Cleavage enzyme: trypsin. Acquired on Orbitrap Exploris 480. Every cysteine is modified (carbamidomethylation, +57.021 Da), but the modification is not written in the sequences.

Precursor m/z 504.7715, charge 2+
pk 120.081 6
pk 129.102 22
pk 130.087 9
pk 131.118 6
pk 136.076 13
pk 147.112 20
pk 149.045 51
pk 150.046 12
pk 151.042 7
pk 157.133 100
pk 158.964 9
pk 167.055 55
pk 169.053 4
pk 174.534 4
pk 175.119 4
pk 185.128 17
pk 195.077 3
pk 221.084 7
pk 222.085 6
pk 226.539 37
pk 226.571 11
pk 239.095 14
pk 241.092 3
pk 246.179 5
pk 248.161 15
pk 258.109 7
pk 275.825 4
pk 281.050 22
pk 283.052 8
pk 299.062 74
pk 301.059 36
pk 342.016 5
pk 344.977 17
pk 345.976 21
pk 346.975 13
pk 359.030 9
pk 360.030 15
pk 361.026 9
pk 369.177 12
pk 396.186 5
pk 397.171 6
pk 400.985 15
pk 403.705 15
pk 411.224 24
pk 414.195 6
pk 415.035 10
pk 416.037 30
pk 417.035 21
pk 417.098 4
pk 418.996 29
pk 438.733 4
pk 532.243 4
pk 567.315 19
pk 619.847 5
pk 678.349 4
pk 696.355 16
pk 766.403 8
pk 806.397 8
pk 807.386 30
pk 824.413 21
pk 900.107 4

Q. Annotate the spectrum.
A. y1-H2O 129.10 | y1-NH3 130.09 | imm. Y 136.08 | y1 147.11 | a2 157.13 | b2 185.13 | y2 248.16 | y7-H2O++ 403.71 | y3 411.22 | int. QEGV 414.20 | y5 567.32 | y6-H2O 678.35 | y6 696.36 | y7-H2O 806.40 | y7-NH3 807.39 | y7 824.41

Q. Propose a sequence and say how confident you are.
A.
1. AIQEGVYTK 99%

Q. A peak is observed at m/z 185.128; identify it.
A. The m/z 185.128 peak is b2, meaning the first 2 residues (AI), charge 1+.

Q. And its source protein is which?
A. FAD/NAD-binding domain-containing protein (FOMPIDRAFT_161661, S8FBB3, Fomitopsis schrenkii), residues 613 to 621.